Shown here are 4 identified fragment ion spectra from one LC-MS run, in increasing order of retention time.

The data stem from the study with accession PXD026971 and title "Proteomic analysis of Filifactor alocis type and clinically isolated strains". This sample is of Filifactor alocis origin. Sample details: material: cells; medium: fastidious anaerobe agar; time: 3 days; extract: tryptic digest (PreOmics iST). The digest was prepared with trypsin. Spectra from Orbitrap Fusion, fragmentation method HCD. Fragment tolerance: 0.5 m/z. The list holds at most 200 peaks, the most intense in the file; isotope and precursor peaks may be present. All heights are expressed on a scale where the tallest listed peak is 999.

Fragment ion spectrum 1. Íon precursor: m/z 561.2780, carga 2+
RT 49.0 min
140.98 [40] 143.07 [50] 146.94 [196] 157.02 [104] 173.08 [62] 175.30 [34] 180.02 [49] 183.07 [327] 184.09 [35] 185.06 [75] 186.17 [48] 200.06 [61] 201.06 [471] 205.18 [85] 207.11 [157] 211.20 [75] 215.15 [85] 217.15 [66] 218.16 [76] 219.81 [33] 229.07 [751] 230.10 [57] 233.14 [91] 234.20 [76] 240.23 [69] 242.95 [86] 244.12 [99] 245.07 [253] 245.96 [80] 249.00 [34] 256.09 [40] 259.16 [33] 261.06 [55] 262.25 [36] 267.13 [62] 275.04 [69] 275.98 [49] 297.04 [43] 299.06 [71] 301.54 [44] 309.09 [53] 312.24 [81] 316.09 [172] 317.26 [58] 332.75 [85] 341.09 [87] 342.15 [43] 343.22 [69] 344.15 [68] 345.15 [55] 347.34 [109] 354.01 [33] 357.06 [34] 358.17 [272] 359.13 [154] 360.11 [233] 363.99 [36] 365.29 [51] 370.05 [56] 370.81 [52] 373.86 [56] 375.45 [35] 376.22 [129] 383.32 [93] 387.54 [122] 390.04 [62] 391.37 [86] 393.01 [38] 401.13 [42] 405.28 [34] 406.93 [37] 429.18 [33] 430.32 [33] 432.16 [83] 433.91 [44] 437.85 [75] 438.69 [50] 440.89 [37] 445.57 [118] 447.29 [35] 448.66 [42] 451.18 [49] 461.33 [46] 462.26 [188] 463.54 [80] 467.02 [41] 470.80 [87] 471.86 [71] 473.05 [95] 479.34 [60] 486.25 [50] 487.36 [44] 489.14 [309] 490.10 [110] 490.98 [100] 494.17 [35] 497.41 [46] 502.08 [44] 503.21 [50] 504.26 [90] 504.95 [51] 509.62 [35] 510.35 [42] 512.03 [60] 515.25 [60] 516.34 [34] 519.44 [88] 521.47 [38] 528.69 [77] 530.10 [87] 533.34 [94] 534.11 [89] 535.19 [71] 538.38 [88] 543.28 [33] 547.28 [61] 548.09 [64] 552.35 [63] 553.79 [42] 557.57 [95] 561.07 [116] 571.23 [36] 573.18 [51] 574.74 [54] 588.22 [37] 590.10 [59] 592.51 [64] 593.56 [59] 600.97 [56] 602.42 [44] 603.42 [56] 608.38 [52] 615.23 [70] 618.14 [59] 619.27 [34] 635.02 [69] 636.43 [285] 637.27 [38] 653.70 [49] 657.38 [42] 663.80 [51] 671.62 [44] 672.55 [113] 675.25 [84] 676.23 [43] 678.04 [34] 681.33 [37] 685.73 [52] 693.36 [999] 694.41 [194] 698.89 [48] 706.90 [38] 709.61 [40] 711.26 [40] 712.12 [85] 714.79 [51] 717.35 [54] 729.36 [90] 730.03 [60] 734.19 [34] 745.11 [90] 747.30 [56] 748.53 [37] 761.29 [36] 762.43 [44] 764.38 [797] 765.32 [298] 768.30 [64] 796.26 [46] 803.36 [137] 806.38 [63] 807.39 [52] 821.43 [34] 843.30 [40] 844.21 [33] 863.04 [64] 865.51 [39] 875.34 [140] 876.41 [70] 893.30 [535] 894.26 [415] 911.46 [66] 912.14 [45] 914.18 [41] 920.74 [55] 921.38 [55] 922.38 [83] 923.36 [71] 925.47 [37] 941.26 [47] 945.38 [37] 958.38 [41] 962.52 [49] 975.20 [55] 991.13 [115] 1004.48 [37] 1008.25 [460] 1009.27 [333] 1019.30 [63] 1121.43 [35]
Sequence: LDEAGFENVK
Confidence: secure
Alternatives: -
Molecular formula: C49H76N12O18; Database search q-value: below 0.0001; Measured neutral mass: 1120.541 Da
Assignments: 146.94 = y1 | 201.06 = a2 | 229.07 = b2 | 347.34 = y6++ | 358.17 = b3 | 360.11 = y3 | 429.18 = b4 | 489.14 = y4 | 490.10 = y4 isotope | 615.23 = b6-H2O | 636.43 = y5 | 637.27 = y5 isotope | 675.25 = y6-H2O | 693.36 = y6 | 694.41 = y6 isotope | 764.38 = y7 | 765.32 = y7 isotope | 875.34 = y8-H2O | 893.30 = y8 | 1008.25 = y9 | 1009.27 = y9 isotope

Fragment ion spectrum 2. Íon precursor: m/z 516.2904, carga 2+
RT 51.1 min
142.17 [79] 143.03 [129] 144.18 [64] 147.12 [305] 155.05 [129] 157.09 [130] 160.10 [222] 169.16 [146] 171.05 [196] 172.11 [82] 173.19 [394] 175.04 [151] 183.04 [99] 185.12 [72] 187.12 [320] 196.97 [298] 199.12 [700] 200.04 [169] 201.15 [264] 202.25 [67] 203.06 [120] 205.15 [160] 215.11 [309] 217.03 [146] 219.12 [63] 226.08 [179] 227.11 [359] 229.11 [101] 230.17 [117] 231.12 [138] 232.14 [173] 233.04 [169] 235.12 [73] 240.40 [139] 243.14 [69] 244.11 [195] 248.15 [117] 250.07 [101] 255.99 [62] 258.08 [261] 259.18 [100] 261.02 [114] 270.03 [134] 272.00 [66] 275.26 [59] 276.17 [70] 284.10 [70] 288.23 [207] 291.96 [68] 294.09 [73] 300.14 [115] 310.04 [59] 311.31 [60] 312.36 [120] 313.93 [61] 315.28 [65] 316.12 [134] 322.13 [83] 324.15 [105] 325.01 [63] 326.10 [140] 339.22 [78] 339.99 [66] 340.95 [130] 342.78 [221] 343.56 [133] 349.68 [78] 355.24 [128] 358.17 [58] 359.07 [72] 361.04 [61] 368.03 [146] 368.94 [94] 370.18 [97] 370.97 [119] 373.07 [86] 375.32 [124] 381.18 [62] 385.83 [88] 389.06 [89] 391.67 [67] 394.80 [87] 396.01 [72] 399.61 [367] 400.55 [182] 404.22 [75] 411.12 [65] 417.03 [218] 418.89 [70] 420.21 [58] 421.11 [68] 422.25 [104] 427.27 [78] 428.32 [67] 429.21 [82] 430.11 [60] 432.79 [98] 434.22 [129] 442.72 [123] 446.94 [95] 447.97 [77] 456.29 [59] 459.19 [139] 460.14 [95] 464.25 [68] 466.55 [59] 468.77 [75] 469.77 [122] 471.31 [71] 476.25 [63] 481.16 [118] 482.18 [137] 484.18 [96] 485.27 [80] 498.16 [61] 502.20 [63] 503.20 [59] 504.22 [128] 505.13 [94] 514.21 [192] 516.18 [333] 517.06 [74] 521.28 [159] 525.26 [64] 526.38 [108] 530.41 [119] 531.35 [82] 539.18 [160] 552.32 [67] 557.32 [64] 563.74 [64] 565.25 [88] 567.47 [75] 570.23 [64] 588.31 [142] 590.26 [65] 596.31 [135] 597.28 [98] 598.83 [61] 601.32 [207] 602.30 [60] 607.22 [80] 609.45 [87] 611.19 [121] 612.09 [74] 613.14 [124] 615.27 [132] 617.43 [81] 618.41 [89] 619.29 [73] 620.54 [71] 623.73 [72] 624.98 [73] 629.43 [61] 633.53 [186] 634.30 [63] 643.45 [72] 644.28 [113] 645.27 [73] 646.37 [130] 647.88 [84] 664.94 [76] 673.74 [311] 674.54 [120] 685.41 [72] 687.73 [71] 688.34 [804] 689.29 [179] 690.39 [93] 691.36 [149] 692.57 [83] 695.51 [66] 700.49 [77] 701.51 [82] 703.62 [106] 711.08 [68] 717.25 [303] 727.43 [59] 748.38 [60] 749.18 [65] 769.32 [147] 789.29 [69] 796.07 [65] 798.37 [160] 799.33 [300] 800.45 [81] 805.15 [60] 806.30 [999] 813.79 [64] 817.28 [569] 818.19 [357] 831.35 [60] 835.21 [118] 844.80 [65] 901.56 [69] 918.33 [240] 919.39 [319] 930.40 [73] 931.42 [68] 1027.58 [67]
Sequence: LTESAIELR
Confidence: secure
Alternatives: -
Molecular formula: C44H78N12O16; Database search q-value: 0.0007; Measured neutral mass: 1030.566 Da
Assignments: 157.09 = y1-H2O | 175.04 = y1 | 187.12 = a2 | 215.11 = b2 | 288.23 = y2 | 316.12 = a3 | 326.10 = b3-H2O | 417.03 = y3 | 484.18 = b5-H2O | 502.20 = b5 | 530.41 = y4 | 601.32 = y5 | 602.30 = y5 isotope | 615.27 = b6 | 688.34 = y6 | 689.29 = y6 isotope | 817.28 = y7 | 818.19 = y7 isotope | 918.33 = y8

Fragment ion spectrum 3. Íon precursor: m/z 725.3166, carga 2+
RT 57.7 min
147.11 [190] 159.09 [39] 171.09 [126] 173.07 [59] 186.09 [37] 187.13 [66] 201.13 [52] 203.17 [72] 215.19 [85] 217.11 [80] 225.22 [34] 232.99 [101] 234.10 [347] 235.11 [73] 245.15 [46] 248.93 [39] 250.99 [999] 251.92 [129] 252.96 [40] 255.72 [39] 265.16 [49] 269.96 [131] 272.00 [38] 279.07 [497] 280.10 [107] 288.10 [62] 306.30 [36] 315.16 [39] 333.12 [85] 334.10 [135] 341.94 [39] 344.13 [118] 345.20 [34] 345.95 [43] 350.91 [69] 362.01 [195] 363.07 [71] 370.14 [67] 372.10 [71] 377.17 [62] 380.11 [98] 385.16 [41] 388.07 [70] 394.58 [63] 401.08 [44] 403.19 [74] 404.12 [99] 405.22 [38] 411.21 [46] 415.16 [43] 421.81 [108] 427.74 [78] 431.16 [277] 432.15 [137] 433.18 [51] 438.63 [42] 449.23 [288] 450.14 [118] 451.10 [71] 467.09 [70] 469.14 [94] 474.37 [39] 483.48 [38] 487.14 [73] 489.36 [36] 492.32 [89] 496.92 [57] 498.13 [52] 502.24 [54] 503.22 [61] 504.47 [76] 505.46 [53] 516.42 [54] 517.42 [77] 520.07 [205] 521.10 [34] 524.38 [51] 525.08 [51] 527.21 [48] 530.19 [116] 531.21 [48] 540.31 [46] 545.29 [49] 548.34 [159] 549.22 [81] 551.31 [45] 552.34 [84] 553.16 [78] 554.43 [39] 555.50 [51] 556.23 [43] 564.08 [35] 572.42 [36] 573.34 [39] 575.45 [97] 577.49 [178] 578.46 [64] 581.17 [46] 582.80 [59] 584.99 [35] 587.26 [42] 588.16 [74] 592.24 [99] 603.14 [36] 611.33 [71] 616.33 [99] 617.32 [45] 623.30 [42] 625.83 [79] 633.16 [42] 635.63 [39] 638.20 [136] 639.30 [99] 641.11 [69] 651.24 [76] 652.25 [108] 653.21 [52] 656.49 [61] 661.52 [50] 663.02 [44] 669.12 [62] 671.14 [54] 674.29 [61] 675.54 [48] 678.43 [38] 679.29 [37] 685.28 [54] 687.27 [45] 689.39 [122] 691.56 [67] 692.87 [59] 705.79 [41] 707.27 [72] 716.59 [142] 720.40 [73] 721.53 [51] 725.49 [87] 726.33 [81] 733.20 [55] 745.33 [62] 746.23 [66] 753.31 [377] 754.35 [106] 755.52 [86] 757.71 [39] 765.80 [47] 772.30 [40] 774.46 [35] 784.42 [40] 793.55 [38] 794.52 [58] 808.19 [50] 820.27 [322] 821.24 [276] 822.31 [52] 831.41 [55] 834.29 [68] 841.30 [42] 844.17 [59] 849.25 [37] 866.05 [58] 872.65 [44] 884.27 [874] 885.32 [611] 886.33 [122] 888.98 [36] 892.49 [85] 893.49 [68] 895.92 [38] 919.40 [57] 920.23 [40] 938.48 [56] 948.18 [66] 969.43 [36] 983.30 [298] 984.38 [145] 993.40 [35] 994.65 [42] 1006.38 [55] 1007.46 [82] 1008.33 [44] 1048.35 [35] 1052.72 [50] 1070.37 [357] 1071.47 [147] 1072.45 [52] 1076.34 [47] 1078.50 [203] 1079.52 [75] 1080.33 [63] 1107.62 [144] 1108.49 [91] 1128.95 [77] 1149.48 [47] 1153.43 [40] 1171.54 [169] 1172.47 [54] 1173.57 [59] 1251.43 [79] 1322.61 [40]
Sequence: DYTSVMDSM[Oxidation]AVSK
Confidence: secure
Alternatives: -
Molecular formula: C59H96N14O24S2; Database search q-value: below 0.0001; Measured neutral mass: 1448.619 Da
Assignments: 147.11 = y1 | 217.11 = y2-NH3 | 234.10 = y2 | 250.99 = a2 | 279.07 = b2 | 315.16 = y3-H2O | 333.12 = y3 | 362.01 = b3-H2O | 380.11 = b3 | 404.12 = y4 | 405.22 = y4 isotope | 467.09 = b4 | 492.32 = y9++ | 551.31 = y5 | 638.20 = y6 | 753.31 = y7 | 754.35 = y7 isotope | 884.27 = y8 | 885.32 = y8 isotope | 983.30 = y9 | 984.38 = y9 isotope | 1070.37 = y10 | 1071.47 = y10 isotope | 1171.54 = y11 | 1172.47 = y11 isotope

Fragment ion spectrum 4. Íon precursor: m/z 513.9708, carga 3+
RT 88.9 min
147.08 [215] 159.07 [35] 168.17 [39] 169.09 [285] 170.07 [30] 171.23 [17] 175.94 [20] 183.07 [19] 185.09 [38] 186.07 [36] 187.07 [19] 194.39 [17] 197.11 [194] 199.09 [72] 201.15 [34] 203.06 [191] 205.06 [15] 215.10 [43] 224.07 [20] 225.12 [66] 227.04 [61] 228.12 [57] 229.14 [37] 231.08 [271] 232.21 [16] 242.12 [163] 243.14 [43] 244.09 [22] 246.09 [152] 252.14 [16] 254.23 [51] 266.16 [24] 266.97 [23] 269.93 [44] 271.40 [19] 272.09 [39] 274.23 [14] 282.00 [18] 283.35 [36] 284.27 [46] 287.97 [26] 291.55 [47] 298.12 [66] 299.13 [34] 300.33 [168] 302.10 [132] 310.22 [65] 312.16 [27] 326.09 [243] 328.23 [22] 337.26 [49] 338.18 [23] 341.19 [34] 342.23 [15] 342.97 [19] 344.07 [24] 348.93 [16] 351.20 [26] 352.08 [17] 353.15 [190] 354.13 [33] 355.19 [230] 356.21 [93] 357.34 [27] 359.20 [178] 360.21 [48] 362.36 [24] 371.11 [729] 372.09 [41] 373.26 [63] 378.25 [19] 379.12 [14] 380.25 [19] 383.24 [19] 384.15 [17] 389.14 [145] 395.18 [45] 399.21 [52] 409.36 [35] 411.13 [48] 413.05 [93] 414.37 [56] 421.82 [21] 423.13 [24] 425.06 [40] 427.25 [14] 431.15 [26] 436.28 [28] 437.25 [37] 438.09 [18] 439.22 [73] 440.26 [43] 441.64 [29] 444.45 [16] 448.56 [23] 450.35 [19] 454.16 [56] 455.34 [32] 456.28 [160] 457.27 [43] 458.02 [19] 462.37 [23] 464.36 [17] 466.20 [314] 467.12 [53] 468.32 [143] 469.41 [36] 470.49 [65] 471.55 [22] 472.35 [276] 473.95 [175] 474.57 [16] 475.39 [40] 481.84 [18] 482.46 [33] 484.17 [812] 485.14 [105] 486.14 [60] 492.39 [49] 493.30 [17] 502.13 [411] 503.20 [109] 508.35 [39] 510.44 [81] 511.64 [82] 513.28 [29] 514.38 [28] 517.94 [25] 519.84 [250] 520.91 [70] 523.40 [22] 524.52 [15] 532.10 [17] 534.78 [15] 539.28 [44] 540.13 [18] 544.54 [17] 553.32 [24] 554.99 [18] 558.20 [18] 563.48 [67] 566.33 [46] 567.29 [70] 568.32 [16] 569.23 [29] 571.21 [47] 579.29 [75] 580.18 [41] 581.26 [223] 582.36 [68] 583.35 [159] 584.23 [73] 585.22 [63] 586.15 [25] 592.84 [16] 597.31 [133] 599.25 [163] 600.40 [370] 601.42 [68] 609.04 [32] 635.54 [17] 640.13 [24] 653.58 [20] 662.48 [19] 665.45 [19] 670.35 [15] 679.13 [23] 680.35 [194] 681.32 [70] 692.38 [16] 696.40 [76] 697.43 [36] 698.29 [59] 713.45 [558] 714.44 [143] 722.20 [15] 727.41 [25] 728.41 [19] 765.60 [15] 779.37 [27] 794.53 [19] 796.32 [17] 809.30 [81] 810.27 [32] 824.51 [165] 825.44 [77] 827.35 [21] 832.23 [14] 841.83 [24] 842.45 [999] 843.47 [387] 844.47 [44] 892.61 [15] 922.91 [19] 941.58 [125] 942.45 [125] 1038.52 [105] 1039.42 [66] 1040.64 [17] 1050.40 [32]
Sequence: TEASIPVELQLIVK
Confidence: secure
Alternatives: -
Molecular formula: C70H122N16O22; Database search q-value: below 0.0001; Measured neutral mass: 1538.891 Da
Assignments: 147.08 = y1 | 203.06 = a2 | 231.08 = b2 | 246.09 = y2 | 302.10 = b3 | 359.20 = y3 | 360.21 = y3 isotope | 371.11 = b4-H2O | 372.09 = b4-H2O isotope | 389.14 = b4 | 472.35 = y4 | 484.17 = b5-H2O | 485.14 = b5-H2O isotope | 502.13 = b5 | 503.20 = b5 isotope | 519.84 = y9++ | 581.26 = b6-H2O | 583.35 = y5-NH3 | 584.23 = y5-NH3 isotope | 599.25 = b6 | 600.40 = y5 | 601.42 = y5 isotope | 680.35 = b7-H2O | 681.32 = b7-H2O isotope | 698.29 = b7 | 713.45 = y6 | 714.44 = y6 isotope | 824.51 = y7-H2O | 827.35 = b8 | 842.45 = y7 | 843.47 = y7 isotope | 941.58 = y8 | 1038.52 = y9 | 1039.42 = y9 isotope